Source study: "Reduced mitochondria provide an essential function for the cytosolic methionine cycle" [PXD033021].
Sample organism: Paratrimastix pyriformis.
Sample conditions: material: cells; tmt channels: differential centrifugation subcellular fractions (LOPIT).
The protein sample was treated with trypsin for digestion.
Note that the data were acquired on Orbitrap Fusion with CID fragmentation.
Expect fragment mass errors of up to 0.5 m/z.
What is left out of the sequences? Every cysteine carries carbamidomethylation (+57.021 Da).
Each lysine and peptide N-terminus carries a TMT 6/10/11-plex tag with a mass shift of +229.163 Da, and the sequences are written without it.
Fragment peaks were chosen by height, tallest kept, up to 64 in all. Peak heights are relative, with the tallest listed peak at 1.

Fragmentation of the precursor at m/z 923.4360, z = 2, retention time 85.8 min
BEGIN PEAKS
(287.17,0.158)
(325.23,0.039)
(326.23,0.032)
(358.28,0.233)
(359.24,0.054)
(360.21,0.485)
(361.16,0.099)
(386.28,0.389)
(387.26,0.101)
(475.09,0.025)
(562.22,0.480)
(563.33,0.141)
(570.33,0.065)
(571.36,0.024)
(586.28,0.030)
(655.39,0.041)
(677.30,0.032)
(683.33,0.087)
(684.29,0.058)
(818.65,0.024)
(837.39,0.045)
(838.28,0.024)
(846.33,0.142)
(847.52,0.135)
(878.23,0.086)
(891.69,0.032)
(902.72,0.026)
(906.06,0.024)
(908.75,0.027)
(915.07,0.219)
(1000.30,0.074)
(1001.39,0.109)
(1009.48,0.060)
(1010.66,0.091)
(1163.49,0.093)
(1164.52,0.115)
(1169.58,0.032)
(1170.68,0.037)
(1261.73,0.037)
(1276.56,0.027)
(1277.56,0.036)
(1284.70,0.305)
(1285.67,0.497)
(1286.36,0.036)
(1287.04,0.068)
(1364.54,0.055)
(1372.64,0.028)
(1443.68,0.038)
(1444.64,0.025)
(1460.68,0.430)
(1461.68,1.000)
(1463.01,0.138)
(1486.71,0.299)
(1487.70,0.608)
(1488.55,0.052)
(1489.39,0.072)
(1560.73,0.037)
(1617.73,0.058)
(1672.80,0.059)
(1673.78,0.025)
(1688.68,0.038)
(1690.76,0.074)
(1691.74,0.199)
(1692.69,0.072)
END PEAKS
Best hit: GVPSLYYCDSDGQR
Confidence in the match: 99%
Runners-up: none close
Mods: only the fixed ones
Calculated monoisotopic mass: 1844.8566 Da
Share of listed intensity explained: 48%
Cleavages seen: 9 of 13
Protein match: Proteasome subunit beta (PAPYR_3641, A0ABQ8URA7)
Organism: Paratrimastix pyriformis
Precursor neutral mass: 1844.857 Da
Residues the ladder does not order: P3-S4, S10-D11, G12-R14
Annotated peaks:
| m/z | ion |
|---|---|
| 360.21 | y3 |
| 562.22 | y5 |
| 1460.68 | y12 |
| 386.28 | b2 |
| 1284.70 | b9 |
| 1486.71 | b11 |
| 358.28 | a2 |
| 287.17 | b1 |
| 846.33 | b6 |
| 563.33 | y5+i |
| 387.26 | b2+i |
| 361.16 | y3+i |
| 1163.49 | y9 |
| 683.33 | b5 |
| 1000.30 | y8 |
| 570.33 | b4 |
| 1009.48 | b7 |
| 837.39 | y7 |
| 655.39 | a5 |
| 1443.68 | y12-NH3 |
| 1169.58 | b8 |
| 677.30 | y6 |
| 1276.56 | y10 |
| 1444.64 | y12-NH3+i |
| 571.36 | b4+i |
| 818.65 | a6 |
| 838.28 | y7+i |